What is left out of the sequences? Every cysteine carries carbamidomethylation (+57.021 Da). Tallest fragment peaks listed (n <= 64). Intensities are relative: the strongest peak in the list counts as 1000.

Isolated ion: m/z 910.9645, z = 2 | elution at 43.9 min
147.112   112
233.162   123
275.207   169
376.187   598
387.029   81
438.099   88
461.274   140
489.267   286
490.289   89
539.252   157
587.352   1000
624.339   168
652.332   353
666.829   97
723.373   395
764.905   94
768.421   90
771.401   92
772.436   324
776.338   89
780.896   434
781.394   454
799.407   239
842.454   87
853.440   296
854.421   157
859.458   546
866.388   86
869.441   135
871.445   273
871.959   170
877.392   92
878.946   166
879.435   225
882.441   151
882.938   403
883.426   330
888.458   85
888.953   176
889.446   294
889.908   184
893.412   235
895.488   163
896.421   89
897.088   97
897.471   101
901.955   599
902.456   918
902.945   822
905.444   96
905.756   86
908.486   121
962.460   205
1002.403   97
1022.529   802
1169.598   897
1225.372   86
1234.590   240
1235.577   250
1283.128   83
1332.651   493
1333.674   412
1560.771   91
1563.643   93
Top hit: LFDLYFYSGQPSQKK
Estimated probability: 99%
Could also be: none
Theoretical neutral mass: 1819.9145 Da
Precursor mass error: -0.0 ppm
Share of listed intensity explained: 61%
Bond coverage: 12 of 14
Observed mass: 1819.914 Da
Residues whose order the peaks leave open: G9-Q10, S12-Q13
Annotation: y1 147.112 | a2 233.162 | y2 275.207 | b3 376.187 | a4 461.274 | b4 489.267 | y4 490.289 | internal FDLY 539.252 | y5 587.352 | a5 624.339 | b5 652.332 | y11++ 666.829 | y12++ 723.373 | a6 771.401 | y7 772.436 | y13++ 780.896 | b6-H2O 781.394 | b6 799.407 | y14++ 854.421 | y8 859.458 | p-H2O++ 901.955 | p-NH3++ 902.456 | b7 962.460 | y9 1022.529 | y10 1169.598 | b10 1234.590 | y11 1332.651 | y13 1560.771

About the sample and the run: Resource study generating reference LC-MS/MS spectra for synthetic tryptic peptides covering nearly all canonical human gene products. Peptide pools are measured with different fragmentation schemes; there are no biological conditions. Sample conditions: run type: standard. The peptide ions were fragmented by HCD. The peptides are synthetic standards.